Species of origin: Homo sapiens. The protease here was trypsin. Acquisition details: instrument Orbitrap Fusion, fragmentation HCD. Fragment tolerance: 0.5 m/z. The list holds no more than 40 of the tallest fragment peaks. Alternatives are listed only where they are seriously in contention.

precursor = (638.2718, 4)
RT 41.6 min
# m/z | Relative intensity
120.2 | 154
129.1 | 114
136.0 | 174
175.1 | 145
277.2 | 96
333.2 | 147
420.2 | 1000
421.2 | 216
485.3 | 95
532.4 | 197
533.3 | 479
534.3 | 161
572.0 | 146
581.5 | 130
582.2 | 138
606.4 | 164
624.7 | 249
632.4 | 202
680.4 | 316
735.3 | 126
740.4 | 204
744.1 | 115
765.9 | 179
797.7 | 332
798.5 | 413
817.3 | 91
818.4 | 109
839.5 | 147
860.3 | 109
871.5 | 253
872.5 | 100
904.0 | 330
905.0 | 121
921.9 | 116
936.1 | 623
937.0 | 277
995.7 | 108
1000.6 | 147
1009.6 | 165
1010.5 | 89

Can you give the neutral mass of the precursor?
2549.058 Da, where the mass equals 4 times (m/z − 1.00728).

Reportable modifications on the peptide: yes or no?
Yes, list oxidation on M2.

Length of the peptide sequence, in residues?
The peptide is 20 residues long.

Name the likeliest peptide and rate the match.
RM[+15.9949]DYYDSEHHEDFEFISGTR
Confidence: confident

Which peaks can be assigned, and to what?
imm F = 120.2, a1+ = 129.1, imm Y = 136.0, y1+ = 175.1, y3+ = 333.2, y4+ = 420.2, y4+ 13C = 421.2, b12+++ = 532.4, y5+ = 533.3, y5+ 13C = 534.3, b13+++ = 581.5, b4+ = 582.2, y6+ = 680.4, b11++ = 740.4, b12++ = 797.7, b6+ = 860.3, b13++ = 871.5, b14++ = 936.1, b15-H2O++ = 1000.6, b15++ = 1009.6

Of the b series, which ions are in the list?
b4, b6, b11, b12, b13, b14 and b15.

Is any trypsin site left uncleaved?
The peptide has 1, after R1.